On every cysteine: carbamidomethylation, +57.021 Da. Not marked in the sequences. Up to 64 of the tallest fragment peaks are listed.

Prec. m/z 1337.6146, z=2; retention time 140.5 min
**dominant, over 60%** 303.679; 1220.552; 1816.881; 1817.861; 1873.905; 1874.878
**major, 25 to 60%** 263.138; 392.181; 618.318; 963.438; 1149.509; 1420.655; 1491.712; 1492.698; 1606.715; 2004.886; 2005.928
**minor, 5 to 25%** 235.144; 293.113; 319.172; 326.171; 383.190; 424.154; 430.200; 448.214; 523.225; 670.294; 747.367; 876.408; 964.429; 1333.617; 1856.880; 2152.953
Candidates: {"VYEMFMGPLDASIAWSEEGLEGSR": "99%"}
Modifications: none
Monoisotopic mass: 2673.2091 Da
Mass error: +2.1 ppm
Matched intensity: 68%
Cleavages seen: 18 of 23
Protein: Leucine--tRNA ligase (leuS, Q8DS85)
Protein's organism: Streptococcus mutans
Observed mass: 2673.215 Da
Residues the ladder does not order: V1-Y2, P8-L9, G19-L20, G22-R24
Peak identities: 235.144 a2, 263.138 b2, 293.113 int YE, 319.172 y3, 326.171 int PLD, 383.190 int GPLD, 392.181 b3, 424.154 int YEM, 430.200 y4-H2O, 448.214 y4, 523.225 b4, 618.318 y6, 670.294 b5, 747.367 y7, 876.408 y8, 963.438 y9, 1149.509 y10, 1220.552 y11, 1333.617 y12, 1420.655 y13, 1491.712 y14, 1606.715 y15, 1816.881 y17, 1856.880 y18-NH3, 1873.905 y18

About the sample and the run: Sample source (organism): Streptococcus mutans serotype C. Sample conditions: material: cytoplasmic membrane; medium: Terleckyj defined medium; genotype: wild type. Proteolysis was carried out with trypsin. Measured on Q Exactive HF.